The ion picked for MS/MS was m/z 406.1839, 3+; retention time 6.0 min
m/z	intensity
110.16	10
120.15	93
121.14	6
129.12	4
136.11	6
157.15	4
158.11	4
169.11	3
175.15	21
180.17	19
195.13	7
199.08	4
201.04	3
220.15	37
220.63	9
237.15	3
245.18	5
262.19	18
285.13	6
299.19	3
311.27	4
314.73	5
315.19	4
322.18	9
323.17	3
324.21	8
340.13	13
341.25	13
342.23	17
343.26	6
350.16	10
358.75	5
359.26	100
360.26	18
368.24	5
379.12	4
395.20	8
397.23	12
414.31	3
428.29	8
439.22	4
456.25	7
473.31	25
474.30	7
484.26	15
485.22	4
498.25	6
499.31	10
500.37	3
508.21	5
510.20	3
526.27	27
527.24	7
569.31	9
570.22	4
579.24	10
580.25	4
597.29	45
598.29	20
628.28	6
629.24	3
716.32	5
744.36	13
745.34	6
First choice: SDHGEAFNPSR
Match confidence: 0.99
Competing matches: none in contention
Chemical formula: C50H73N17O19 | Theoretical neutral mass: 1215.5269 Da | Error: +2.5 ppm | Intensity explained: 68% | Organism: Nitrosopumilus maritimus | Precursor neutral mass: 1215.530 Da
Annotation:
y1: 175.15
y2: 262.19
y3: 359.26
y3++: 180.17
y4: 473.31
y8++: 439.22
b3: 340.13
b4: 397.23
b5: 526.27
b6: 597.29
b6++: 299.19
b7: 744.36
y1-H2O: 157.15
y1-NH3: 158.11
y2-NH3: 245.18
y3-NH3: 342.23
y4-NH3: 456.25
b3-H2O: 322.18
b6-H2O: 579.24
Imm-H: 110.16
Imm-F: 120.15
y3 13C: 360.26
y4 13C: 474.30
b5 13C: 527.24
b6-H2O 13C: 580.25
b6 13C: 598.29
b7 13C: 745.34

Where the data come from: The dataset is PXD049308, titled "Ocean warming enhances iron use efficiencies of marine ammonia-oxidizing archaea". Sample origin: Nitrosopumilus maritimus SCM1. Conditions of this sample: strain: SCM1; material: whole cells; medium: trace metal clean medium with 1 mM ammonia. Proteins were digested with trypsin. Instrument of acquisition: Orbitrap Fusion. The fragment scans are low resolution (about ±0.5 m/z).